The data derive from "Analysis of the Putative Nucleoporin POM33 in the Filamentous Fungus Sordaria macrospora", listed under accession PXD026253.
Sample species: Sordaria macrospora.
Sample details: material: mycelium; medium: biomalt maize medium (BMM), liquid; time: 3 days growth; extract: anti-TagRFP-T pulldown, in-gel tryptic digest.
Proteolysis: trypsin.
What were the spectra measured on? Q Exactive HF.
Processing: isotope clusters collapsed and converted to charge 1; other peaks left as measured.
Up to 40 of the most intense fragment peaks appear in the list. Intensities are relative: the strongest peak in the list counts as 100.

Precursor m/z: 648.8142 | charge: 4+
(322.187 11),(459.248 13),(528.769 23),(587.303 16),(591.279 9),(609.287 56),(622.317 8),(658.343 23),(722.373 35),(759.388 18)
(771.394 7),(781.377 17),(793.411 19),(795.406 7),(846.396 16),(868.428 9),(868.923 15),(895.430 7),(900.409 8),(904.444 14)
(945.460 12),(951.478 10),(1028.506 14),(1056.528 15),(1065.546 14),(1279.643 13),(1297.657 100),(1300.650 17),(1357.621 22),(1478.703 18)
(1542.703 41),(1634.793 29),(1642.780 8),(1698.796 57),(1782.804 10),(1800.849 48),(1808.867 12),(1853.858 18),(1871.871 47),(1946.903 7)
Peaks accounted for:
- y(2), 322.187
- y(3), 459.248
- y(4), 587.303
- b(5)-18, 591.279
- b(5), 609.287
- y(5), 658.343
- b(6), 722.373
- y(6), 759.388
- b(7), 793.411
- y(7), 945.460
- b(9), 951.478
- y(8)-64, 1028.506
- y(10), 1357.621
- y(12)-64, 1478.703
- y(12), 1542.703
- y(14)-64, 1634.793
- y(14), 1698.796
- y(15)-17, 1782.804
- y(16)-17, 1853.858
Peptide matches: {"KDTTYIATGVGQHQM(ox)WTAQHFR": "99%"}
Cleavages seen: 13 of 21
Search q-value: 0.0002
Taxon: Sordaria macrospora
Neutral mass: 2591.228 Da